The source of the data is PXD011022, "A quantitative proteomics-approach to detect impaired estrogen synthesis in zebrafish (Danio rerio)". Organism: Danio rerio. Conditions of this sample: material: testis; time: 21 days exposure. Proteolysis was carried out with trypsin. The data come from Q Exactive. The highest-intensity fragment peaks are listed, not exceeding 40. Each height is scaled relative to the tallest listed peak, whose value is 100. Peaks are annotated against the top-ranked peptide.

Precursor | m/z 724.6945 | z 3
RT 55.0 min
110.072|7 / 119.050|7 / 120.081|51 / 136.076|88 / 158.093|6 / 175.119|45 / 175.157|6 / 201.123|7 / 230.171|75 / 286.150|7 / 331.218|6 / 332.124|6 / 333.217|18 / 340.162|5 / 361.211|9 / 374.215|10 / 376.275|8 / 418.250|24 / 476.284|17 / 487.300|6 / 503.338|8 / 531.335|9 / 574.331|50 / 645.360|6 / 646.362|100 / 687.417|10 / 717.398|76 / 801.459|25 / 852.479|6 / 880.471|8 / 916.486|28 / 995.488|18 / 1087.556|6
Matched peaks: y1 175.12 | y3 374.22 | y4 487.30 | y5 574.33 | y6 687.42 | y7 801.46 | y8 916.49 | b1 331.22 | b2 418.25 | b3 531.34 | b4 646.36 | b5 717.40 | b6 880.47 | b7 995.49 | y1-NH3 158.09 | y2-NH3 286.15 | a3 503.34 | int(SI) 201.12 | immonium F 120.08 | immonium Y 136.08 | cleaved tag 230.17
First choice: (+229.16)-TSIDAYDNFDNISLAQR
Estimated confidence: 0.99
PTMs: a TMT 6/10/11-plex tag on the N-terminus | Formula: C91[13C]4H147N24[15N]O33 | Monoisotopic mass: 2171.0698 Da | Backbone bonds with an ion: 14 of 16 | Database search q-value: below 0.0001 | Protein: Clathrin heavy chain (cltca, A0A286YAZ4) | Residues: 1486-1502 | Protein's organism: Danio rerio | Precursor neutral mass: 2171.062 Da